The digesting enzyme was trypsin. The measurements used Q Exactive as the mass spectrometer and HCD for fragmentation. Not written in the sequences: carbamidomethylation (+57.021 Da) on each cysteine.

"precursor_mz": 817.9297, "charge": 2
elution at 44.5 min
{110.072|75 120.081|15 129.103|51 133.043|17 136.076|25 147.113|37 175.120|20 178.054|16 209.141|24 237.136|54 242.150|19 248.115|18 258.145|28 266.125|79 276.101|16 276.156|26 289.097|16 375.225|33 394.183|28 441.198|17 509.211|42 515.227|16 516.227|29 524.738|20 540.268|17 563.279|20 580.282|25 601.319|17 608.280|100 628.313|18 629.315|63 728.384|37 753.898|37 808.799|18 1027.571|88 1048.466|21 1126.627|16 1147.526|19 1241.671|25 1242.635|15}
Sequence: AGHQDVPVEDVIVEK [near certain]
PTMs: none
Formula: C71H115N19O25
Calculated monoisotopic mass: 1633.8312 Da
Mass error: +8.4 ppm
Share of listed intensity explained: 66%
Cleavages seen: 10 of 14
Precursor neutral mass: 1633.845 Da
Order not fixed by the main ion series: A1-G2, P7-D10
Assigned peaks: 110.072 immonium H, 129.103 y1-H2O, 147.113 y1, 248.115 b3-H2O, 258.145 y2-H2O, 266.125 b3, 276.156 y2, 375.225 y3, 394.183 b4, 441.198 internal PVED, 509.211 b5, 516.227 b10-NH3^2, 524.738 b10^2, 540.268 internal PVEDV, 580.282 a6, 608.280 b6, 753.898 y13^2, 1027.571 y9, 1048.466 b10, 1126.627 y10, 1147.526 b11, 1241.671 y11